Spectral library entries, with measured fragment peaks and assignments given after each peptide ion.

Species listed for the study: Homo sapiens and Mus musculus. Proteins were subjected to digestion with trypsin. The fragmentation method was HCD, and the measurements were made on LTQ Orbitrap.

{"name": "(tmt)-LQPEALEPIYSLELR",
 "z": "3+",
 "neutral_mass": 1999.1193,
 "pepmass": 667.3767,
 "mz": [110.0712, 120.0807, 136.0755, 157.1333, 158.0922, 159.0915, 175.1187, 178.3478, 183.1126, 183.1489, 185.1282, 199.1073, 201.1229, 211.1437, 212.0661, 213.0865, 215.1387, 227.1023, 230.1698, 241.0815, 243.1336, 248.1804, 258.1081, 271.1760, 288.2027, 298.1394, 315.2592, 335.2099, 343.2544, 346.1758, 349.2076, 359.0279, 369.1401, 376.2756, 387.1508, 423.2305, 443.3185, 471.3131, 473.3282, 475.3439, 489.3597, 530.3280, 565.3084, 570.3802, 617.3605, 669.4128, 678.3917, 697.4075, 720.3793, 740.4498, 768.4448, 777.4597, 780.4235, 833.4645, 848.4965, 853.5336, 881.5284, 893.5070, 947.5638, 967.4345, 990.5599, 1010.5703, 1101.5919, 1119.6010],
 "intensity": [9, 21, 17, 5, 8, 6, 28, 29, 5, 42, 5, 9, 6, 17, 5, 6, 5, 15, 48, 12, 10, 11, 6, 5, 26, 9, 8, 5, 27, 5, 10, 12, 17, 43, 5, 6, 7, 100, 7, 8, 5, 7, 10, 7, 21, 10, 18, 54, 7, 17, 86, 18, 61, 5, 34, 7, 23, 18, 14, 6, 90, 22, 5, 9],
 "label": ["", "", "immonium Y", "AL-CO internal", "y1-NH3", "", "y1", "", "SL-H2O internal", "PI-CO internal", "AL internal", "PE-CO internal", "SL internal", "PI internal", "", "", "LE-CO internal", "PE internal", "cleaved tag", "", "LE internal", "", "", "y2-NH3", "y2", "PEA internal", "a1", "", "b1", "", "", "", "", "", "", "", "a2", "b2", "", "", "", "y4", "", "", "y5", "a4", "", "b4", "", "a5", "b5", "", "y6", "", "", "a6", "b6", "y7", "", "", "y8", "b7", "y9-H2O", "y9"]}
Match confidence: almost certain, 99%

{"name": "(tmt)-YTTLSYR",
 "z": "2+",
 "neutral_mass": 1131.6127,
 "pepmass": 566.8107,
 "mz": [112.0868, 115.0864, 116.0704, 136.0755, 158.0922, 175.1186, 178.3446, 178.3512, 185.0918, 186.1526, 188.1592, 203.1022, 206.0920, 223.1073, 230.1699, 251.1022, 255.0970, 298.1758, 304.1612, 321.1554, 338.1818, 345.1970, 365.2386, 376.2756, 393.2334, 408.1872, 425.2137, 458.2814, 466.2860, 476.2701, 494.2809, 521.2703, 538.2971, 544.7997, 551.3024, 557.8073, 569.3392, 577.3176, 587.3231, 595.3280, 639.3448, 664.3865, 680.4167, 690.4016, 696.3656, 700.4066, 708.4117, 740.3918, 767.4489, 777.4331, 788.4127, 795.4435, 829.4482, 903.4536, 931.4658, 933.4750, 934.4725, 956.4794, 957.4709, 960.4796, 974.4910, 975.4899, 977.5001, 978.4981],
 "intensity": [8, 7, 9, 70, 31, 100, 5, 13, 6, 7, 7, 5, 16, 31, 82, 13, 6, 6, 12, 28, 12, 7, 19, 8, 27, 17, 10, 6, 6, 7, 25, 6, 9, 14, 18, 10, 5, 22, 22, 79, 14, 8, 16, 11, 5, 7, 48, 32, 12, 27, 10, 45, 8, 25, 9, 6, 7, 5, 11, 11, 51, 66, 57, 60],
 "label": ["immonium R-NH3", "", "", "immonium Y", "y1-NH3", "y1", "", "", "TT-H2O internal", "", "", "TT internal", "", "SY-CO internal", "cleaved tag", "SY internal", "", "", "", "y2-NH3", "y2", "", "a1", "", "b1", "y3-NH3", "y3", "", "a2", "b2-H2O", "b2", "y4-NH3", "y4", "", "", "p-H2O(2+)", "", "b3-H2O", "", "b3", "y5", "", "a4", "b4-H2O", "", "", "b4", "y6", "a5", "b5-H2O", "", "b5", "", "", "", "", "", "", "", "", "", "", "", ""]}
Match confidence: almost certain, 99%

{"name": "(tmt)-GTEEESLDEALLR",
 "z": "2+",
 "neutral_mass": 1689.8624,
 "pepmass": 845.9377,
 "mz": [110.0710, 158.0919, 173.1491, 175.1185, 178.3455, 178.3523, 186.1524, 188.1590, 201.0862, 230.1696, 230.1758, 245.0762, 248.1802, 270.1076, 271.1757, 284.1385, 287.1910, 288.2025, 315.2590, 316.1133, 316.1498, 317.2022, 322.2170, 343.2539, 360.2442, 376.2753, 384.1729, 388.2391, 402.1833, 472.3231, 474.2944, 475.3438, 489.2870, 505.3175, 517.2814, 545.3123, 601.3650, 618.3283, 628.3484, 646.3232, 659.3574, 728.8705, 747.3716, 765.4076, 773.3996, 775.3653, 793.4753, 836.9329, 862.3967, 916.5063, 918.4796, 957.4796, 975.4811, 1032.5216, 1045.5490, 1090.5071, 1174.5907, 1219.5471, 1290.5839, 1461.6997, 1515.7122, 1532.7383, 1535.7456, 1536.7472],
 "intensity": [26, 13, 11, 70, 21, 18, 9, 10, 7, 100, 12, 12, 13, 7, 17, 15, 8, 7, 13, 8, 7, 9, 22, 24, 7, 31, 15, 7, 70, 24, 11, 7, 8, 7, 18, 14, 62, 8, 10, 23, 19, 7, 10, 10, 16, 35, 9, 8, 29, 14, 10, 8, 10, 20, 11, 49, 11, 27, 21, 9, 11, 31, 11, 16],
 "label": ["", "y1-NH3", "", "y1", "", "", "", "", "EA internal", "cleaved tag", "", "DE internal", "", "", "y2-NH3", "", "b1", "y2", "", "DEA internal", "SLD internal", "", "", "", "a2", "", "", "b2", "", "y4", "", "", "a3", "", "b3", "", "y5", "a4", "", "b4", "", "", "a5", "", "", "b5", "", "p-H2O(2+)", "b6", "y8", "", "", "b7", "", "y9", "b8", "y10", "b9", "b10", "", "", "", "", ""]}
Match confidence: almost certain, 99%

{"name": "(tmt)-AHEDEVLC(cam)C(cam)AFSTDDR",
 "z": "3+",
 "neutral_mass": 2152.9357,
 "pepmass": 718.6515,
 "mz": [110.0711, 112.0867, 120.0806, 133.0428, 158.0921, 175.1186, 178.0641, 178.3455, 178.3522, 183.1124, 198.0757, 204.0796, 205.6389, 217.0814, 219.6363, 227.0658, 230.0588, 230.1698, 232.0746, 232.1400, 245.0764, 270.1601, 273.1187, 273.2120, 284.1577, 290.1454, 301.0960, 301.2070, 321.0681, 331.2177, 332.6657, 341.6712, 376.2755, 379.1431, 388.1458, 392.1054, 392.1948, 397.1868, 405.1724, 405.6912, 406.1924, 410.2712, 432.7239, 438.2658, 441.7291, 455.7266, 506.2200, 511.1781, 539.3130, 567.3083, 593.2517, 682.3348, 686.4291, 740.3198, 783.3822, 811.3741, 882.4505, 910.4456, 971.3872, 1023.5303, 1040.6377, 1041.6414, 1131.4178, 1244.4996],
 "intensity": [5, 3, 6, 15, 7, 41, 9, 3, 3, 3, 4, 7, 11, 3, 14, 3, 3, 29, 7, 4, 6, 5, 7, 5, 14, 45, 9, 16, 7, 6, 5, 100, 8, 5, 4, 10, 26, 6, 3, 3, 81, 7, 7, 33, 9, 15, 5, 3, 4, 13, 15, 50, 5, 19, 17, 55, 10, 21, 17, 7, 3, 4, 14, 7],
 "label": ["immonium H", "immonium R-NH3", "immonium F", "immonium C(cam)", "y1-NH3", "y1", "", "", "", "", "", "C(cam)A-CO internal", "", "TD internal", "b2(2+)", "ED-H2O internal", "", "cleaved tag", "C(cam)A internal", "", "ED internal", "", "y2-NH3", "a1", "b3(2+)", "y2", "", "b1", "C(cam)C(cam) internal", "", "b4-H2O(2+)", "b4(2+)", "", "C(cam)AF internal", "y3-NH3", "C(cam)C(cam)A internal", "", "b5-H2O(2+)", "y3", "", "b5(2+)", "a2", "", "b2", "", "b6(2+)", "y4", "HEDE internal", "a3", "b3", "y5", "b4", "", "y6", "a5", "b5", "a6", "b6", "y8", "b7", "", "", "y9", "y10"]}
Match confidence: almost certain, 99%